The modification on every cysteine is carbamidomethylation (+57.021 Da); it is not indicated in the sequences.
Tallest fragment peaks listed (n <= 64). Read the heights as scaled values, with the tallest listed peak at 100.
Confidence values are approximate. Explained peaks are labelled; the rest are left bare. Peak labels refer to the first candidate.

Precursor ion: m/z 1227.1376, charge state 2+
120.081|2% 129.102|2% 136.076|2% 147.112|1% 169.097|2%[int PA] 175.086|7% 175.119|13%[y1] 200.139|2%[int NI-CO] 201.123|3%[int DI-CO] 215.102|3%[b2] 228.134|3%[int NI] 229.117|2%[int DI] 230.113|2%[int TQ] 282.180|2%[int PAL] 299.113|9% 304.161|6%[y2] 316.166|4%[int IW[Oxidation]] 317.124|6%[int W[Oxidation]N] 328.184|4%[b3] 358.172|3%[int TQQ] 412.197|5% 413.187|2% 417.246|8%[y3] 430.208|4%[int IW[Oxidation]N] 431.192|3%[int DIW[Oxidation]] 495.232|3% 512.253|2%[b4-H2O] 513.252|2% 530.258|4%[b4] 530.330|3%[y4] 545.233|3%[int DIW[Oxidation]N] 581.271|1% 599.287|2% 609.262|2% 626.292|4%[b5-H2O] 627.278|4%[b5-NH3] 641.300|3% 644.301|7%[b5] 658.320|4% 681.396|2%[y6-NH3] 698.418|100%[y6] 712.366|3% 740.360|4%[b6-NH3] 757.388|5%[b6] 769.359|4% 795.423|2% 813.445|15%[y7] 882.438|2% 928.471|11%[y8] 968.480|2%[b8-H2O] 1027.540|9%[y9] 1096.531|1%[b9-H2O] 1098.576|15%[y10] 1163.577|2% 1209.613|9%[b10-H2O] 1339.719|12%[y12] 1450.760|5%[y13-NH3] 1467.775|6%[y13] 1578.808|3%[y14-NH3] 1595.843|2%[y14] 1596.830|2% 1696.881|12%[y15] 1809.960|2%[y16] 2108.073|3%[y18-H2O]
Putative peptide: VDIW[Oxidation]NITQQLQAVDDPALLER
Match confidence: high, 90%
Chemical formula: C108H173N29O36 | Theoretical neutral mass: 2452.2598 Da | Precursor mass error: +0.3 ppm | Share of listed intensity explained: 84% | Cleavages seen: 17 of 20 | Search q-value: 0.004 | Protein: Glutamate-rich WD repeat-containing protein 1 (LOC118272606, A0A2H1WZA0) | Protein positions: 176-196 | Protein's organism: Spodoptera frugiperda | Measured neutral mass: 2452.261 Da | Stretches of unproven order: V1-D2, L10-Q11, P16-A17

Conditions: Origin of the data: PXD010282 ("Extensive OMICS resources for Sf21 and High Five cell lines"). Organisms in this study: Spodoptera frugiperda and Trichoplusia ni. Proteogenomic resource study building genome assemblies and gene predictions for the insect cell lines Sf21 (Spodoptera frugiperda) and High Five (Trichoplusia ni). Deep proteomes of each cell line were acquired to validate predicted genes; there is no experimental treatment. Recorded for this sample: strain: Sf21; material: cells; extract: tryptic peptides, high pH reversed-phase prefractionated; method: MaxQuant Andromeda peak list, HCD FTMS. Peptides were generated by digestion with trypsin. These are deconvoluted peaks, so an ion of higher charge, the precursor included, can appear at its 1+ m/z.